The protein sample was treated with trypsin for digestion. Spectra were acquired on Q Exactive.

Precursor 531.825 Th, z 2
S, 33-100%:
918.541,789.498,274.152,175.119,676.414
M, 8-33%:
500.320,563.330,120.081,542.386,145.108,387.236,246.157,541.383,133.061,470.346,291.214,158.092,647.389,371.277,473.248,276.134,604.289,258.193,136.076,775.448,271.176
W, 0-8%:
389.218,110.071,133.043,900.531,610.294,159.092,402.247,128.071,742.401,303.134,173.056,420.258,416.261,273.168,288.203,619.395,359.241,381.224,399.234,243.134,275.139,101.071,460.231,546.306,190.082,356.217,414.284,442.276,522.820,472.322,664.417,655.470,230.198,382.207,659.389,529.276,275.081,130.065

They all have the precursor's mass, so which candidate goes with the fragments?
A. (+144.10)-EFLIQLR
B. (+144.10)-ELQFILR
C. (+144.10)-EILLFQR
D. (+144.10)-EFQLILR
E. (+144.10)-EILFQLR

Option E: (+144.10)-EILFQLR. Per candidate, the matched b and y ions number 7 for A, 7 for B, 7 for C, 5 for D and 11 for E.

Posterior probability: 99%
Labelled peaks:
101.071  immonium Q
120.081  immonium F
145.108  cleaved tag
158.092  y1-NH3
175.119  y1
246.157  a1
271.176  y2-NH3
274.152  b1
276.134  int(FQ)
288.203  y2
359.241  a2
387.236  b2
389.218  int(LFQ)
399.234  y3-NH3
416.261  y3
472.322  a3
500.320  b3
522.820  precursor-H2O++
546.306  y4-NH3
563.330  y4
619.395  a4
647.389  b4
659.389  y5-NH3
676.414  y5
775.448  b5
789.498  y6